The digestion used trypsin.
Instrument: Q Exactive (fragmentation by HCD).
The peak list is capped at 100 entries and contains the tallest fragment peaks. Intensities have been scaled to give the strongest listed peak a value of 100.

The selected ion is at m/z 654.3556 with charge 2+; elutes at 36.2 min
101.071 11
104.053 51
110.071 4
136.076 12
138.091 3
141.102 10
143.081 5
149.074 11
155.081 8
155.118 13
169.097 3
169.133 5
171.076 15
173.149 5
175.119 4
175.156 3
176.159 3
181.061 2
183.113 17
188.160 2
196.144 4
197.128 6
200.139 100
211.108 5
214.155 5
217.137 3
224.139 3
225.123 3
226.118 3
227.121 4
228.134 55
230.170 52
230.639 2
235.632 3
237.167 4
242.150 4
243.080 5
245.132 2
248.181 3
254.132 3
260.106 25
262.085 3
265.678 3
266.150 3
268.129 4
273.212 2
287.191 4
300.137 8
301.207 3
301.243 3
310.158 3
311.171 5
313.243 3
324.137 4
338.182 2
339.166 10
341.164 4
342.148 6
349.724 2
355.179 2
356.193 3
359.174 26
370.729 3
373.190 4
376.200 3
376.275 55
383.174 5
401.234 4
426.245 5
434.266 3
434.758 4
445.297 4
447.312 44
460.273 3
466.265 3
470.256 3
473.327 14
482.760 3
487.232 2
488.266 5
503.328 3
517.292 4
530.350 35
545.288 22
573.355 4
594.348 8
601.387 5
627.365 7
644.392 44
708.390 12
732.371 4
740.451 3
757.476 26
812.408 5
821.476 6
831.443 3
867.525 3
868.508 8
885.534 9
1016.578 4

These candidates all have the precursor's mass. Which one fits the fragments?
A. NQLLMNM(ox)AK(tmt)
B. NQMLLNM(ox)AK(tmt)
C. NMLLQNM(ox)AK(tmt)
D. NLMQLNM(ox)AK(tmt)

The answer is D.

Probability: 0.99
Peak labels: 376.275 = y1 | 447.312 = y2 | 594.348 = y3 | 708.390 = y4 | 821.476 = y5 | 228.134 = b2 | 359.174 = b3 | 487.232 = b4 | 530.350 = y3-CH4SO | 644.392 = y4-CH4SO | 757.476 = y5-CH4SO | 885.534 = y6-CH4SO | 1016.578 = y7-CH4SO | 211.108 = b2-NH3 | 341.164 = b3-H2O | 342.148 = b3-NH3 | 200.139 = a2 | 356.193 = QLN internal | 373.190 = LMQ internal | 101.071 = immonium Q | 104.053 = immonium M | 230.170 = whole tag